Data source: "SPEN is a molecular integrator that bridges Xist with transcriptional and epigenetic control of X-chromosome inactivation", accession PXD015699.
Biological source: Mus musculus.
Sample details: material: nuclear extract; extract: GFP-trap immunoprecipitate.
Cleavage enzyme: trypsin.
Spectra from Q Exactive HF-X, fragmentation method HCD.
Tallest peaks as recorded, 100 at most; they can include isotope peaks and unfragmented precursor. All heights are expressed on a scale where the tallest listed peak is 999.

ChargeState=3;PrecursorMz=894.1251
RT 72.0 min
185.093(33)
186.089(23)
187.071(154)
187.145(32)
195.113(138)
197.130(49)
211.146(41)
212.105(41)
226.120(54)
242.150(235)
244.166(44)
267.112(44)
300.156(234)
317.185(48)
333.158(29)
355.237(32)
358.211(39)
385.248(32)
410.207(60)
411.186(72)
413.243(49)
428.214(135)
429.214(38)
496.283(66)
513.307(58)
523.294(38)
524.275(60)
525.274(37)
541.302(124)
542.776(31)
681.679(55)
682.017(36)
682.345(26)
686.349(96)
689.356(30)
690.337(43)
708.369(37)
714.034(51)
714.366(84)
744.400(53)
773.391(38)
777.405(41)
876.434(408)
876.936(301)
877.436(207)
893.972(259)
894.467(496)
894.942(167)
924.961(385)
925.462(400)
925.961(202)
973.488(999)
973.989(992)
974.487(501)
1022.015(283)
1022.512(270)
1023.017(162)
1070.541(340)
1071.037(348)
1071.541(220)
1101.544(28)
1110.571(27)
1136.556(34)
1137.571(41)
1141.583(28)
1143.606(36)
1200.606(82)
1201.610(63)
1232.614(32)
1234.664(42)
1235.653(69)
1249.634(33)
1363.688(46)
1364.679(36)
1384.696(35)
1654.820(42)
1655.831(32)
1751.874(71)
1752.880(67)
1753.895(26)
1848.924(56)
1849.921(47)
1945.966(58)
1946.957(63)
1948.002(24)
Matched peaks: 744.400 is y6 | 1143.606 is y10 | 1200.606 is y11 +G | 1363.688 is y12 +Y | 1654.820 is y15 +PGH | 1751.874 is y16 +P | 876.434 is y16++ | 1848.924 is y17 +P | 924.961 is y17++ | 1945.966 is y18 +P | 973.488 is y18++ | 1022.015 is y19++ +P | 1070.541 is y20++ +P | 187.071 is b2 +GE | 300.156 is b3 +L | 428.214 is b4 +Q | 541.302 is b5 +L | 410.207 is b4-H2O | 411.186 is b4-NH3 | 523.294 is b5-H2O | 524.275 is b5-NH3 | 513.307 is a5 | 195.113 is internal-PP | 211.146 is internal-LP | 242.150 is internal-LQ | 355.237 is internal-LQL | 429.214 is b4 isotope | 525.274 is b5-NH3 isotope | 876.936 is y16++ isotope | 877.436 is y16++ 2nd isotope | 925.462 is y17++ isotope | 925.961 is y17++ 2nd isotope | 973.989 is y18++ isotope | 974.487 is y18++ 2nd isotope | 1022.512 is y19++ isotope | 1023.017 is y19++ 2nd isotope | 1071.037 is y20++ isotope | 1071.541 is y20++ 2nd isotope | 1201.610 is y11 isotope | 1655.831 is y15 isotope | 1752.880 is y16 isotope | 1753.895 is y16 2nd isotope | 1849.921 is y17 isotope | 1946.957 is y18 isotope
Best candidate: GELQLPPPPPPGHYGAWAAQELQAR (0.99)
Precursor mass error: -0.9 ppm; Bonds covered: 13 of 24; Species: Mus musculus; Order not shown by the fragments: G1-E2, P11-H13, A16-A19, Q20-R25